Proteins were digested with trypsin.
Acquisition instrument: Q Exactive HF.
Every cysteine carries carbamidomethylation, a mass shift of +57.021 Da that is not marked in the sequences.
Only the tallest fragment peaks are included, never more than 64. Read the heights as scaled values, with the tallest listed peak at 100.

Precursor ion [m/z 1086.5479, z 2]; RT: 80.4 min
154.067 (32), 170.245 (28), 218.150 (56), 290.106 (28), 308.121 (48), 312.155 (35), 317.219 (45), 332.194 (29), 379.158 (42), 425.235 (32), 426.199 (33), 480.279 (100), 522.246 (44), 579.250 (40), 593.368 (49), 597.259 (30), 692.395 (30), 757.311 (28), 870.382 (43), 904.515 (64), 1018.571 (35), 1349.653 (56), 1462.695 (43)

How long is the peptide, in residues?
It has 20 residues.

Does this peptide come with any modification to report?
The answer is no.

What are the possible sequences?
1) GSYAFALIDSENPDVIYVAK (secure)

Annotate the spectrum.
m/z 218.15: y2
m/z 308.12: b3
m/z 312.16: int PDV
m/z 317.22: y3
m/z 332.19: int FAL
m/z 379.16: b4
m/z 426.20: int NPDV
m/z 480.28: y4
m/z 579.25: b6-H2O
m/z 593.37: y5
m/z 597.26: b6
m/z 904.52: y8
m/z 1018.57: y9
m/z 1349.65: y12

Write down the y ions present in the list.
y2, y3, y4, y5, y8, y9 and y12.

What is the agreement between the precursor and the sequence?
Calculated m/z 1086.5466 implies an error of +1.2 ppm.

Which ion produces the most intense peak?
The ion y4 accounts for m/z 480.279: the last 4 residues (YVAK), charge 1+.

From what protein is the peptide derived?
Glutamine--fructose-6-phosphate aminotransferase [isomerizing] (glmS, Q8DRA8, Streptococcus pneumoniae), residues 154 to 173.